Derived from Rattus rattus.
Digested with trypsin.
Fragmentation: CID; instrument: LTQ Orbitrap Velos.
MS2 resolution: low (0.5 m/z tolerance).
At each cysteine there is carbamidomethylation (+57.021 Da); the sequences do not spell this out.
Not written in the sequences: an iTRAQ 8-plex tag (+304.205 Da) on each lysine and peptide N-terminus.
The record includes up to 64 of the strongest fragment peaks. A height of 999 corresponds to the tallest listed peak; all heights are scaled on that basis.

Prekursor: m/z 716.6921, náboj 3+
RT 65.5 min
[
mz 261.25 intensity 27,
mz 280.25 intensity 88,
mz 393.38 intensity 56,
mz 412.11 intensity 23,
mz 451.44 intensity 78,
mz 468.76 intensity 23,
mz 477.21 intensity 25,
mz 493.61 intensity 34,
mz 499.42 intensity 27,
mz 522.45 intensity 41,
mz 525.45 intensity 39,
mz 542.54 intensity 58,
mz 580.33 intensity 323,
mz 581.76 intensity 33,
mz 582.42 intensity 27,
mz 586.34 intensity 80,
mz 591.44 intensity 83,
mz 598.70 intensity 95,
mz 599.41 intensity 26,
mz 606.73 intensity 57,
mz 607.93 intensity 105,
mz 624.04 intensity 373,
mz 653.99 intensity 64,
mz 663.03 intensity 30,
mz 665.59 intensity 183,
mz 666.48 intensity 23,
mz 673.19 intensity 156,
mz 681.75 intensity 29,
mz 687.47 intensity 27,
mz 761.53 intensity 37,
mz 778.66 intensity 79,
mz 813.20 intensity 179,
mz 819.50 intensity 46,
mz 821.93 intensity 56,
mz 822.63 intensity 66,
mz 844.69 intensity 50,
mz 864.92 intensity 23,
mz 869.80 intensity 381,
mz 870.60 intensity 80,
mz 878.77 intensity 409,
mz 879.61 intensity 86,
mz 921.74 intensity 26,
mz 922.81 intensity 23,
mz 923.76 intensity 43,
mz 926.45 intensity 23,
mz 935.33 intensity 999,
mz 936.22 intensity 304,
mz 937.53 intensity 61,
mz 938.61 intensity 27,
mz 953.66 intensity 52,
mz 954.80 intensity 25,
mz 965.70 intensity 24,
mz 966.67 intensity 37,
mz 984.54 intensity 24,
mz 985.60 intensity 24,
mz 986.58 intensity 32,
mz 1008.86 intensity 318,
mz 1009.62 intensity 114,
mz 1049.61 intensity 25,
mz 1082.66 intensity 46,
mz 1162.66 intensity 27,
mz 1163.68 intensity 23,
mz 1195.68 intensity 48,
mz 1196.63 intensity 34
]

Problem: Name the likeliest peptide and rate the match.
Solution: HIAQM(ox)ANQDPESILFN, probability 0.98

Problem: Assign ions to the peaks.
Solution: 280.25 = y2, 393.38 = y3, 607.93 = b8++, 665.59 = b9++, 813.20 = b12-H2O++, 819.50 = y7, 821.93 = b12++, 869.80 = b13-H2O++ or b13-NH3++, 878.77 = b13++, 935.33 = b14++, 1008.86 = b15++

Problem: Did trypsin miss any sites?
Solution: Missed cleavages: none.

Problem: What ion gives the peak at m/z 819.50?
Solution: m/z 819.50 is identified as y7, representing the last 7 residues (PESILFN), charge 1+.

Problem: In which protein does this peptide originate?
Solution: H(+)/Cl(-) exchange transporter 5 (Clcn5, P51796, Rattus norvegicus), residues 801 to 816.

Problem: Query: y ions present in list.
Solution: y2, y3 and y7.